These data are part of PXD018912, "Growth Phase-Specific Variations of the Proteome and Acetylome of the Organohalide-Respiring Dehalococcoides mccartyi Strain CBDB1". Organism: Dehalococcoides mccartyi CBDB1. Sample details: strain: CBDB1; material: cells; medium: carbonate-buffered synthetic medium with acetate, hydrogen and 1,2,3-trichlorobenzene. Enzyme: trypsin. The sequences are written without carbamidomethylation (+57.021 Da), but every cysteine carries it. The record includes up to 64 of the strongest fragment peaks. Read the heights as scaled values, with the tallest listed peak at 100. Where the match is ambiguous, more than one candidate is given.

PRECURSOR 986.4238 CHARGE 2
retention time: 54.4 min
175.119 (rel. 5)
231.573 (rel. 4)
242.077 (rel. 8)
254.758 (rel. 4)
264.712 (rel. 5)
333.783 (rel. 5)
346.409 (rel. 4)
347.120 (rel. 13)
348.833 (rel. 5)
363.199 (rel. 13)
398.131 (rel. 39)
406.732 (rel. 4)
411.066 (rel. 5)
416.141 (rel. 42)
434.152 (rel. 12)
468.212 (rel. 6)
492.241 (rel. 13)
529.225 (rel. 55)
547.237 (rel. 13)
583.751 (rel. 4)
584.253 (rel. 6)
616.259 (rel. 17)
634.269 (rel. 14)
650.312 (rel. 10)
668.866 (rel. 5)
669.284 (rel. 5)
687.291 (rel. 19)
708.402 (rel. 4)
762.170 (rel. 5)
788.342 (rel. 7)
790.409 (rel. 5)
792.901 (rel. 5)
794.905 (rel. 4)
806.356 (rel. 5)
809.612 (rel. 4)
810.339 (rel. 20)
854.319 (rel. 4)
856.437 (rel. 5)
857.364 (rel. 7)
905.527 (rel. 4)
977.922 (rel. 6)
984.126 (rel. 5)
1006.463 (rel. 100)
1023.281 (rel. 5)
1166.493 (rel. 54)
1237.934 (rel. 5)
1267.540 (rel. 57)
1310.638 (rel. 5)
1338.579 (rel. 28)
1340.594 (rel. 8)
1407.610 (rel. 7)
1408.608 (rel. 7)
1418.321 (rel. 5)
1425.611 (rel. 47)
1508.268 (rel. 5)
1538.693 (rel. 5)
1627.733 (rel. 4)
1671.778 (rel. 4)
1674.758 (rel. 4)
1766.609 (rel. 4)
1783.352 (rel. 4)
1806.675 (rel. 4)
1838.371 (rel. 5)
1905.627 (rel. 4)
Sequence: (carb)-SESSLSATCPVCSAESTR, very likely
Chemical formula: C75H126N24O34S2 | Error: +1.1 ppm | Share of listed intensity explained: 73% | Backbone bonds with an ion: 12 of 17 | Protein match: Conserved domain protein (cbdbA688, A0A916KM89) | Location: 22-39 | Species: Dehalococcoides mccartyi | Measured neutral mass: 1970.833 Da | Order taken from the database: S1-S3, P10-V11, S13-A14, S16-T17
Peaks accounted for:
175.119 (rel. 5) <y1+>
231.573 (rel. 4) <none>
242.077 (rel. 8) <b2-H2O+>
254.758 (rel. 4) <none>
264.712 (rel. 5) <none>
333.783 (rel. 5) <none>
346.409 (rel. 4) <none>
347.120 (rel. 13) <b3+>
348.833 (rel. 5) <none>
363.199 (rel. 13) <y3+>
398.131 (rel. 39) <none>
406.732 (rel. 4) <none>
411.066 (rel. 5) <none>
416.141 (rel. 42) <b4-H2O+>
434.152 (rel. 12) <b4+>
468.212 (rel. 6) <none>
492.241 (rel. 13) <y4+>
529.225 (rel. 55) <b5-H2O+>
547.237 (rel. 13) <b5+>
583.751 (rel. 4) <y10++>
584.253 (rel. 6) <y10++ isotope>
616.259 (rel. 17) <b6-H2O+>
634.269 (rel. 14) <b6+>
650.312 (rel. 10) <y6+>
668.866 (rel. 5) <none>
669.284 (rel. 5) <none>
687.291 (rel. 19) <b7-H2O+>
708.402 (rel. 4) <none>
762.170 (rel. 5) <none>
788.342 (rel. 7) <b8-H2O+>
790.409 (rel. 5) <none>
792.901 (rel. 5) <none>
794.905 (rel. 4) <none>
806.356 (rel. 5) <b8+>
809.612 (rel. 4) <none>
810.339 (rel. 20) <y7+>
854.319 (rel. 4) <none>
856.437 (rel. 5) <none>
857.364 (rel. 7) <none>
905.527 (rel. 4) <none>
977.922 (rel. 6) <none>
984.126 (rel. 5) <none>
1006.463 (rel. 100) <y9+>
1023.281 (rel. 5) <none>
1166.493 (rel. 54) <y10+>
1237.934 (rel. 5) <none>
1267.540 (rel. 57) <y11+>
1310.638 (rel. 5) <none>
1338.579 (rel. 28) <y12+>
1340.594 (rel. 8) <none>
1407.610 (rel. 7) <y13-H2O+>
1408.608 (rel. 7) <y13-H2O+ isotope>
1418.321 (rel. 5) <none>
1425.611 (rel. 47) <y13+>
1508.268 (rel. 5) <none>
1538.693 (rel. 5) <y14+>
1627.733 (rel. 4) <none>
1671.778 (rel. 4) <none>
1674.758 (rel. 4) <none>
1766.609 (rel. 4) <none>
1783.352 (rel. 4) <none>
1806.675 (rel. 4) <none>
1838.371 (rel. 5) <none>
1905.627 (rel. 4) <none>